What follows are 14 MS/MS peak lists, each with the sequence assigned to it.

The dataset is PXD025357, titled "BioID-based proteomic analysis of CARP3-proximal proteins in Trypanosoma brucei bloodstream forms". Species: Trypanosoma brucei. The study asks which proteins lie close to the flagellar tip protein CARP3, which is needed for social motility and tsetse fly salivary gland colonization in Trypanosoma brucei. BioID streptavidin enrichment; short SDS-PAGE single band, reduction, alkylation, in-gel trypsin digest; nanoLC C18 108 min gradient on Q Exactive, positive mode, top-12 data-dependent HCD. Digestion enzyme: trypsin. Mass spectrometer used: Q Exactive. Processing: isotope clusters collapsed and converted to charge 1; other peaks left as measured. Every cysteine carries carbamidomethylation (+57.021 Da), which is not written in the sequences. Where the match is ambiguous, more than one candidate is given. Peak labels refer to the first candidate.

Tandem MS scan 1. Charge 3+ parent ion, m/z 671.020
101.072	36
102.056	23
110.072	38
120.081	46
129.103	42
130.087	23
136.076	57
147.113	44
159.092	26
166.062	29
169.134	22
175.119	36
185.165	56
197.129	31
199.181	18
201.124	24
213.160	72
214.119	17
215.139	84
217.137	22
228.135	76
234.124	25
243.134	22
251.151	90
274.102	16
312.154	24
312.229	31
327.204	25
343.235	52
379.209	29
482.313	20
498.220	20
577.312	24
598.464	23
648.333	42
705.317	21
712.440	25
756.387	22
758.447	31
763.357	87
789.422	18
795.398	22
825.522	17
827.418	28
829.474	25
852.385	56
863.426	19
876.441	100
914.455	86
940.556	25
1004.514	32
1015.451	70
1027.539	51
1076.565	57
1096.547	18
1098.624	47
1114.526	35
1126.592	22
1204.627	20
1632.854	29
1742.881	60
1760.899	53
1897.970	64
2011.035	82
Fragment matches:
147.113	y1 +K
648.333	y5
763.357	y6 +D
876.441	y7 +L
1076.565	y9 +SL
1204.627	y10 +Q
1632.854	y14
1760.899	y15 +Q
1897.970	y16 +H
251.151	b2 +LH
379.209	b3 +Q
129.103	y1-H2O
130.087	y1-NH3
1742.881	y15-H2O
789.422	b7-H2O
1004.514	b9-H2O
101.072	imm. Q
102.056	imm. E
110.072	imm. H
Call: LHQLESVQSLLDSEREK 0.99
Order not fixed by the main ion series: L4-V7, S9-L10, S13-E16

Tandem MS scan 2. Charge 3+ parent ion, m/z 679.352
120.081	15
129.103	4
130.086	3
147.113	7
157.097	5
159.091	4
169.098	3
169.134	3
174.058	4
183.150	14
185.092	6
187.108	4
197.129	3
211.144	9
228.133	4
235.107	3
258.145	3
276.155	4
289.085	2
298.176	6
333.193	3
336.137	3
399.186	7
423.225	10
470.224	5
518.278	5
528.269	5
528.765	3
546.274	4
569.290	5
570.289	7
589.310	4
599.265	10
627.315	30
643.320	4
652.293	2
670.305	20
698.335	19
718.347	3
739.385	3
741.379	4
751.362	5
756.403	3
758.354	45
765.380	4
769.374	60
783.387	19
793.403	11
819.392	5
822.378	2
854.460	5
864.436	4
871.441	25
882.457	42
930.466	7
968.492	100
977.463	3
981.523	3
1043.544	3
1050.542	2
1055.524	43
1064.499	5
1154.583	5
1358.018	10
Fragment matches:
147.113	y1 +K
276.155	y2 +E
423.225	y3 +F
570.289	y4 +F
627.315	y5 +G
758.354	y6 +M
871.441	y7 +L
968.492	y8 +P
1055.524	y9 +S
528.269	y9 2+
1154.583	y10 +V
197.129	b2 +VP
569.290	b6
698.335	b7 +E
769.374	b8 +A
882.457	b9 +L
981.523	b10 +V
129.103	y1-H2O
130.086	y1-NH3
258.145	y2-H2O
751.362	b8-H2O
1050.542	b11-H2O
169.134	a2
741.379	a8
854.460	a9
157.097	int(SP-CO)
169.098	int(PA)
183.150	int(PL-CO)
185.092	int(SP)
187.108	int(VS)
211.144	int(PL)
298.176	int(SPL)
336.137	int(MGF)
399.186	int(PATE)
470.224	int(PATEA)
546.274	int(PLMGF)
599.265	int(PATEAE)
120.081	imm. F
Call: VPATEAEALVSPLMGFFEK 0.99
Order not fixed by the main ion series: V1-P2, A3-A6

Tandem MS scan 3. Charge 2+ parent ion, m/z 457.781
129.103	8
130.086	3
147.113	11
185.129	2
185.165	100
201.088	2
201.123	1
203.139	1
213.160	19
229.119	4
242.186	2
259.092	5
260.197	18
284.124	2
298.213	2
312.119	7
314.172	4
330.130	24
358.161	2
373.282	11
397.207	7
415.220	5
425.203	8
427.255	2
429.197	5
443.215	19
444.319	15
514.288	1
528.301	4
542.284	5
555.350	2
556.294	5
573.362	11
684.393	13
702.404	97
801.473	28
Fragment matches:
147.113	y1 +K
260.197	y2 +L
373.282	y3 +L
444.319	y4 +A
573.362	y5 +E
702.404	y6 +E
801.473	y7 +V
213.160	b2 +LV
542.284	b5 +EEA
129.103	y1-H2O
130.086	y1-NH3
242.186	y2-H2O
555.350	y5-H2O
684.393	y6-H2O
185.165	a2
514.288	a5
185.129	int(AL)
201.088	int(EA)
201.123	int(VE-CO)
229.119	int(VE)
259.092	int(EE)
298.213	int(ALL)
312.119	int(EEA-H2O)
314.172	int(EAL)
330.130	int(EEA)
358.161	int(VEE)
427.255	int(EALL)
429.197	int(VEEA)
443.215	int(EEAL)
Call: LVEEALLK 0.99
Order not fixed by the main ion series: none

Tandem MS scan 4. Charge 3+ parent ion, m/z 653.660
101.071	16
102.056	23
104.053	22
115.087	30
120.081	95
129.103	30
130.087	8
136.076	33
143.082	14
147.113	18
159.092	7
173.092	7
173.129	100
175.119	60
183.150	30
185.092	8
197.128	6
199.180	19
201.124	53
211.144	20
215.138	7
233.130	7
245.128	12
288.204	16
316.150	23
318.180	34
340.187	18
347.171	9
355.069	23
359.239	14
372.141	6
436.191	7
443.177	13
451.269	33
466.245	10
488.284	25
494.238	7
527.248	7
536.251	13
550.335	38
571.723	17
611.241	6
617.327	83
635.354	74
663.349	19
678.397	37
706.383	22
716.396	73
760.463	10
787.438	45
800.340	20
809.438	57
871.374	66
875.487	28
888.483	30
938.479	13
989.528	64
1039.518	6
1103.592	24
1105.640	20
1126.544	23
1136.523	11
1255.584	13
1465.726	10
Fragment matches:
175.119	y1 +R
288.204	y2 +L
451.269	y3 +Y
550.335	y4 +V
678.397	y5 +Q
809.438	y6 +M
938.479	y7 +E
1039.518	y8 +T
1126.544	y9 +S
1255.584	y10 +E
1465.726	y12 +PL
143.082	b2 +AA
347.171	b4 +FG
494.238	b5 +F
115.087	a2
466.245	a5
340.187	int(PLE)
101.071	imm. Q
102.056	imm. E
104.053	imm. M
120.081	imm. F
136.076	imm. Y
Call: AAFGFPLESTEMQVYLR 0.99
Order not fixed by the main ion series: F3-G4, P6-L7

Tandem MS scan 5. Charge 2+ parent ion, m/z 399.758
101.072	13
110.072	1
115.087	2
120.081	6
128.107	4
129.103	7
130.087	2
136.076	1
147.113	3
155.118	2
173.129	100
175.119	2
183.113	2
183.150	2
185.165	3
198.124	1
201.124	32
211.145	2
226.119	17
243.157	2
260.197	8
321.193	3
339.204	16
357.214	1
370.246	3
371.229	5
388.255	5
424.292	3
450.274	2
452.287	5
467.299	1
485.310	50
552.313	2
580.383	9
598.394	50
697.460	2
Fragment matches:
147.113	y1 +K
260.197	y2 +L
388.255	y3 +Q
485.310	y4 +P
243.157	y4 2+
598.394	y5 +L
697.460	y6 +V
201.124	b2 +TV
129.103	y1-H2O
130.087	y1-NH3
370.246	y3-H2O
371.229	y3-NH3
467.299	y4-H2O
183.113	b2-H2O
173.129	a2
183.150	int(LP-CO)
198.124	int(PQ-CO)
211.145	int(LP)
226.119	int(PQ)
339.204	int(LPQ)
452.287	int(LPQL)
101.072	imm. Q
Call: TVLPQLK 0.99
Order not fixed by the main ion series: none

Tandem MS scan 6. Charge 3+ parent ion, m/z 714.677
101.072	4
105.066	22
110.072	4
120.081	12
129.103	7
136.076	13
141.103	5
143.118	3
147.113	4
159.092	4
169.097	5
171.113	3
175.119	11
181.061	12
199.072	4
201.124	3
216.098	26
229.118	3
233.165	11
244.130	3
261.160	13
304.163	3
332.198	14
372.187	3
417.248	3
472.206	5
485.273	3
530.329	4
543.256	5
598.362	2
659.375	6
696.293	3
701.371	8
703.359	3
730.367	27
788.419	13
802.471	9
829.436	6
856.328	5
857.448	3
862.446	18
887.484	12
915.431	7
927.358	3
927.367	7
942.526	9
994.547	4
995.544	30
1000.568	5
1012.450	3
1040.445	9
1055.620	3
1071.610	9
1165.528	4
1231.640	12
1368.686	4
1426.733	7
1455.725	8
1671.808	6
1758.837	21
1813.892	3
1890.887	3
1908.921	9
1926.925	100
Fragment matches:
175.119	y1 +R
304.163	y2 +E
417.248	y3 +I
530.329	y4 +L
659.375	y5 +E
788.419	y6 +E
887.484	y7 +V
1000.568	y8 +L
1071.610	y9 +A
1231.640	y10 +C
1368.686	y11 +H
1455.725	y12 +S
1671.808	y14 +TD
1758.837	y15 +S
915.431	y16 2+ +A
1926.925	y17 +P
216.098	b2 +SQ
1908.921	y17-H2O
199.072	b2-NH3
141.103	int(PA-CO)
169.097	int(PA)
201.124	int(VE-CO)
229.118	int(VE)
472.206	int(PASTD)
101.072	imm. Q
110.072	imm. H
Call: SQPASTDSHCALVEELIER 0.99
Order not fixed by the main ion series: S1-Q2, T6-D7

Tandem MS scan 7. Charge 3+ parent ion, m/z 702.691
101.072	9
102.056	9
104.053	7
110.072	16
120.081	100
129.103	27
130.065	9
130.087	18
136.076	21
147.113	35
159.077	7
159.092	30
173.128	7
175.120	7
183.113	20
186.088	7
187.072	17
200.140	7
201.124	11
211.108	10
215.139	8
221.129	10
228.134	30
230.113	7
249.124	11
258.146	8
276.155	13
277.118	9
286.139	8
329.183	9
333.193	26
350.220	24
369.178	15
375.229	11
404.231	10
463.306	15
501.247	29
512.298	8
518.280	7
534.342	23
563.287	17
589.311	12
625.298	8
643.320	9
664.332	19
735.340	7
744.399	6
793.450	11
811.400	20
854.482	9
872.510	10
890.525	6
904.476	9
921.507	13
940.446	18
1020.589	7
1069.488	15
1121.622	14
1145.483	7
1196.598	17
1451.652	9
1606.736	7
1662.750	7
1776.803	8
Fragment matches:
147.113	y1 +K
276.155	y2 +E
375.229	y3 +V
563.287	y5 +GM
664.332	y6 +T
811.400	y7 +F
940.446	y8 +E
1069.488	y9 +E
350.220	b3 +VLH
463.306	b4 +I
534.342	b5 +A
890.525	b9
129.103	y1-H2O
130.087	y1-NH3
258.146	y2-H2O
872.510	b9-H2O
159.077	int(GT)
221.129	int(TF-CO)
249.124	int(TF)
277.118	int(FE)
102.056	imm. E
104.053	imm. M
110.072	imm. H
120.081	imm. F
Call: VLHIAPGTTFEEFTGMVEK 0.99
Order not fixed by the main ion series: V1-H3, P6-T9, G15-M16

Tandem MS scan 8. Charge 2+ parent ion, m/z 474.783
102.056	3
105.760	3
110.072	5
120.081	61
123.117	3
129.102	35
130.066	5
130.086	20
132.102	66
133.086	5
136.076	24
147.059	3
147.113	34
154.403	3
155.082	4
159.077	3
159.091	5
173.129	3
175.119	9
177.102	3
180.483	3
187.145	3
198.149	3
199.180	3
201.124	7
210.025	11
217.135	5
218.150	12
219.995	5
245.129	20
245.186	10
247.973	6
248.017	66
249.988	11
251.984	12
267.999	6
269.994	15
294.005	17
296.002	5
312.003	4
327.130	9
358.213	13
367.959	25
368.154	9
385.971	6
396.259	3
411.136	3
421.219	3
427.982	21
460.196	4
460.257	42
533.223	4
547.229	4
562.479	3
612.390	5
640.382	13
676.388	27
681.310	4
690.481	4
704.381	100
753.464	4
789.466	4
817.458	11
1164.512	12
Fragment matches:
132.102	y1 +L
245.186	y2 +L
460.257	b4
704.381	b6 +PF
817.458	b7 +L
396.259	b4-CH4SO
640.382	b6-CH4SO
753.464	b7-CH4SO
676.388	a6
789.466	a7
358.213	int(LPF)
120.081	imm. F
Call: KAM[Oxidation]LPFLL 0.85
Order not fixed by the main ion series: K1-L4, P5-F6

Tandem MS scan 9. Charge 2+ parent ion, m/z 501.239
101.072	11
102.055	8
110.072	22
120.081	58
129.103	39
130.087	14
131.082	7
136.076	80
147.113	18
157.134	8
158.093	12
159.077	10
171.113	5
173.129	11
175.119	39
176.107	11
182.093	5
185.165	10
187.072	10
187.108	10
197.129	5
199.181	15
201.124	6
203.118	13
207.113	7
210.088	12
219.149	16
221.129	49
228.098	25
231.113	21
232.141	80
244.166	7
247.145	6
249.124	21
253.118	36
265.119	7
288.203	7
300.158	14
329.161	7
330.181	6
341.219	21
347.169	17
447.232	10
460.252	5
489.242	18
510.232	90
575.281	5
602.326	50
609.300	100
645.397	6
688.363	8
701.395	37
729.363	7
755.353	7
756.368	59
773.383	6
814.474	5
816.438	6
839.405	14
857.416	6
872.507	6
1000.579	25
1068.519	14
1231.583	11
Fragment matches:
175.119	y1 +R
232.141	y2 +G
347.169	y3 +D
510.232	y4 +Y
609.300	y5 +V
756.368	y6 +F
857.416	y7 +T
158.093	y1-NH3
329.161	y3-H2O
839.405	y7-H2O
228.098	b3-H2O
219.149	int(FV-CO)
221.129	int(TF-CO)
231.113	int(TF-H2O)
247.145	int(FV)
249.124	int(TF)
120.081	imm. F
136.076	imm. Y
Call: GSTFVYDGR 0.99
Order not fixed by the main ion series: G1-S2

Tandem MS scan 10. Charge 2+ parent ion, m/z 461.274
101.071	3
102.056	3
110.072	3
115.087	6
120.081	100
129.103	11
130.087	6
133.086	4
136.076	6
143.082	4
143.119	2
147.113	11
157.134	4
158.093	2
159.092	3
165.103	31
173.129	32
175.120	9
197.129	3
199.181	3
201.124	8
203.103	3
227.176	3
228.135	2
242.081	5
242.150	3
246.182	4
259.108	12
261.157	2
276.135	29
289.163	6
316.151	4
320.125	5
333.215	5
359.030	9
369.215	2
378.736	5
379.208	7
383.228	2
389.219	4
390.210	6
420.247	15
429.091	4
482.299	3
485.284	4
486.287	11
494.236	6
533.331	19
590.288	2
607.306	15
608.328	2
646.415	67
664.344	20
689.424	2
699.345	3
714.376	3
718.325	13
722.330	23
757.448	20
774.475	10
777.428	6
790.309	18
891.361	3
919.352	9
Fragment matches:
147.113	y1 +K
246.182	y2 +V
333.215	y3 +S
420.247	y4 +S
533.331	y5 +L
646.415	y6 +L
774.475	y7 +Q
276.135	b2 +FQ
389.219	b3 +L
129.103	y1-H2O
130.087	y1-NH3
757.448	y7-NH3
378.736	y7-H2O 2+
259.108	b2-NH3
173.129	int(LS-CO)
199.181	int(LL-CO)
201.124	int(LS)
227.176	int(LL)
242.150	int(QL)
101.071	imm. Q
120.081	imm. F
Call: FQLLSSVK 0.99
Order not fixed by the main ion series: none

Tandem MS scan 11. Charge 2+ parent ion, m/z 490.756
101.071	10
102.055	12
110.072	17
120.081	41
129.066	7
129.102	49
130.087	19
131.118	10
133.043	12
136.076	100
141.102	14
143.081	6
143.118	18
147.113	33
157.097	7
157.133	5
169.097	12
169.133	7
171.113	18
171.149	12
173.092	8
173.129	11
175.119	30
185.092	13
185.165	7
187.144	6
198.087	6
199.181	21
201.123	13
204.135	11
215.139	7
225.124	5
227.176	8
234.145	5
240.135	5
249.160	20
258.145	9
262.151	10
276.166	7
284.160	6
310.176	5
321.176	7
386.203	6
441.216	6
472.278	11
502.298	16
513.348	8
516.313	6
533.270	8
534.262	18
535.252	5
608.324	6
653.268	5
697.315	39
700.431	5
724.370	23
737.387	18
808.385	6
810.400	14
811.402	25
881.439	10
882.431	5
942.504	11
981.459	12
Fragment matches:
175.119	y1 +R
276.166	y2 +T
697.315	y5 +YEE
810.400	y6 +I
881.439	y7 +A
171.113	b2 +VA
143.118	a2
102.055	imm. E
136.076	imm. Y
Call: VAIYEETR 0.99
Order not fixed by the main ion series: Y4-E6

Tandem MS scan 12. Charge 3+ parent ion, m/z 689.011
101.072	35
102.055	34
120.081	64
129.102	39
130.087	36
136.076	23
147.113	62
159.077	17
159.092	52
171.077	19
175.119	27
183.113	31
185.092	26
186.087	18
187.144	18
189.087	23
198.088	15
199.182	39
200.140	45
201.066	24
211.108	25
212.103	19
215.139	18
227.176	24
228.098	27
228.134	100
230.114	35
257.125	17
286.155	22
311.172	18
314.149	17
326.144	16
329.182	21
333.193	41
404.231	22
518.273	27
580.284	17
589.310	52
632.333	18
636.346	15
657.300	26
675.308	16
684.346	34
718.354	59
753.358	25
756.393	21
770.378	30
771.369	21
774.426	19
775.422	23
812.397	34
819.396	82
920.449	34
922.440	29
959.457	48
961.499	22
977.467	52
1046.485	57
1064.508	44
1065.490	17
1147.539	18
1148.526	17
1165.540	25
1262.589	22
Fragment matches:
175.119	y1 +R
684.346	y5
812.397	y6 +Q
636.346	b6
922.440	b9 +GND
326.144	b3-NH3
212.103	b4-NH3 2+
159.077	a2
101.072	imm. Q
102.055	imm. E
120.081	imm. F
Call: GERPPVGNDFALQQFFSR 0.90
Order not fixed by the main ion series: G1-V6, G7-D9, F10-L12, Q14-S17

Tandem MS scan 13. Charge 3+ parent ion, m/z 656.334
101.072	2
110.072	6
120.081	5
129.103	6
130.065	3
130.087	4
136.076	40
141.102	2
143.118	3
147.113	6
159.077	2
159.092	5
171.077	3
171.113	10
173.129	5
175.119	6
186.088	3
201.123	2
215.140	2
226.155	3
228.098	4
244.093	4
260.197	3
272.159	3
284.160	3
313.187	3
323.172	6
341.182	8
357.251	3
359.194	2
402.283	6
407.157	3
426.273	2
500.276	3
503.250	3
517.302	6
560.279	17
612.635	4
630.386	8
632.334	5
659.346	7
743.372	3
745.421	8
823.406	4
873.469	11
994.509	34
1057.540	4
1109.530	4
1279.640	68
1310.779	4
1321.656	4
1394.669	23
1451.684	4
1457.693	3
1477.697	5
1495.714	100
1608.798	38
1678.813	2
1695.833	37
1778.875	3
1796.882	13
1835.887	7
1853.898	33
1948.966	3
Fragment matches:
175.119	y1 +R
994.509	y8
1109.530	y9 +D
1279.640	y11 +GI
1394.669	y12 +D
1495.714	y13 +T
1608.798	y14 +I
1695.833	y15 +S
1796.882	y16 +T
1853.898	y17 +G
171.113	b2 +LG
272.159	b3 +T
359.194	b4 +S
1477.697	y13-H2O
1678.813	y15-NH3
1778.875	y16-H2O
1835.887	y17-H2O
341.182	b4-H2O
143.118	a2
159.077	int(GT)
173.129	int(SI-CO)
201.123	int(SI)
215.140	int(IT)
244.093	int(EN)
120.081	imm. F
Call: LGTSITDGIDSFSVENRR 0.99
Order not fixed by the main ion series: G8-I9, S11-R17

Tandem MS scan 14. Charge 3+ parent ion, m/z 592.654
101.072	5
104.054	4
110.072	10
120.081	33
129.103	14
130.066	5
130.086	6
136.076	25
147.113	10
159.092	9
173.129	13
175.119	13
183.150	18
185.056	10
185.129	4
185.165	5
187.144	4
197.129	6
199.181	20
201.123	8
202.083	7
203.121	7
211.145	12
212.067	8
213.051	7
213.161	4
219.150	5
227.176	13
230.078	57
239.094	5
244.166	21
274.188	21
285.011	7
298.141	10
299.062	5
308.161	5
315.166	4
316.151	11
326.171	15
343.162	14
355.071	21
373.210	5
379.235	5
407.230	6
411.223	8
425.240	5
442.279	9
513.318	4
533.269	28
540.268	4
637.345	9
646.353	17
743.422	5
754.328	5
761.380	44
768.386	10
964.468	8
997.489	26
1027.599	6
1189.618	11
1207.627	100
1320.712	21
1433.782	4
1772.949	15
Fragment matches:
147.113	y1 +K
244.166	y2 +P
637.345	y6
768.386	y7 +M
997.489	y9 +TQ
1207.627	y11 +PL
1320.712	y12 +L
230.078	b2 +DN
343.162	b3 +I
129.103	y1-H2O
130.086	y1-NH3
1189.618	y11-H2O
212.067	b2-H2O
213.051	b2-NH3
202.083	a2
315.166	a3
101.072	imm. Q
104.054	imm. M
110.072	imm. H
Call: DNILLPLTQMGQHAPK 0.99
Order not fixed by the main ion series: D1-N2, P6-L7, T8-Q9, G11-A14